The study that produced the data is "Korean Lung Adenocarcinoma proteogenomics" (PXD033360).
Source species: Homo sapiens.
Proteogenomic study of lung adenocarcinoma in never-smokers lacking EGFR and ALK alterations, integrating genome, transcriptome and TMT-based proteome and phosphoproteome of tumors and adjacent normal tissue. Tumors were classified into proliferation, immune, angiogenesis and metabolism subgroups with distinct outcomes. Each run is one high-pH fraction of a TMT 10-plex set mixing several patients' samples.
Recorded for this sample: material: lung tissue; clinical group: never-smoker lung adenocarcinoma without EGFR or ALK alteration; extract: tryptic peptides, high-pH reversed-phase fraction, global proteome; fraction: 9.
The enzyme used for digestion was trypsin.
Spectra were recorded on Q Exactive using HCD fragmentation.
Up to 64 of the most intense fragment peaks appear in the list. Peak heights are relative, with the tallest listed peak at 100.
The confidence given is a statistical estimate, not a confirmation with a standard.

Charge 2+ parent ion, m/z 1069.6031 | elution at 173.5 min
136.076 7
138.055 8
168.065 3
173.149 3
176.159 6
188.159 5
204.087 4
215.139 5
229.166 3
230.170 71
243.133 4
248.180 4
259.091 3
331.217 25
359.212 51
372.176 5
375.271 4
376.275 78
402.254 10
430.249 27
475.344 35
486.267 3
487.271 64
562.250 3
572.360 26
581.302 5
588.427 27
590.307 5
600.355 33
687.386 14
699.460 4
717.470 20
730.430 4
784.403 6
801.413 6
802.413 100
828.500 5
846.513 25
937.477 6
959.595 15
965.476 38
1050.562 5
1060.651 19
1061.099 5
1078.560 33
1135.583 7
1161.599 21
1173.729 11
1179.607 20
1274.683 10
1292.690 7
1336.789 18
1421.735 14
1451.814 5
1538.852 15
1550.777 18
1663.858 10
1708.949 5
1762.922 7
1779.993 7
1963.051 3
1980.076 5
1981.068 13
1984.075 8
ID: [TMT6plex]-EAGISDYLTIEELVK[TMT6plex] (prob. 99%)
Chemical formula: C91[13C]8H162N18[15N]2O31 | Monoisotopic mass: 2137.1924 Da | Precursor error: -0.4 ppm | Share of listed intensity explained: 90% | Protein match: Plasma alpha-L-fucosidase (FUCA2, Q9BTY2) | Residues: 307-321 | Protein's organism: Homo sapiens | Observed mass: 2137.192 Da | Order not fixed by the main ion series: none
Annotated peaks: 136.076: immonium Y; 215.139: int. LT; 230.170: tag ion; 243.133: int. IE; 259.091: int. EE; 331.217: a1; 359.212: b1; 372.176: int. IEE; 376.275: y1; 402.254: a2; 430.249: b2; 475.344: y2; 487.271: b3; 572.360: a4; 588.427: y3; 600.355: b4; 687.386: b5; 699.460: y4-H2O; 717.470: y4; 784.403: b6-H2O; 802.413: b6; 828.500: y5-H2O; 846.513: y5; 937.477: a7; 959.595: y6; 965.476: b7; 1050.562: a8; 1060.651: y7; 1078.560: b8; 1161.599: b9-H2O; 1173.729: y8; 1179.607: b9; 1274.683: b10-H2O; 1292.690: b10; 1336.789: y9; 1421.735: b11; 1451.814: y10; 1538.852: y11; 1550.777: b12; 1663.858: b13; 1708.949: y13; 1762.922: b14; 1779.993: y14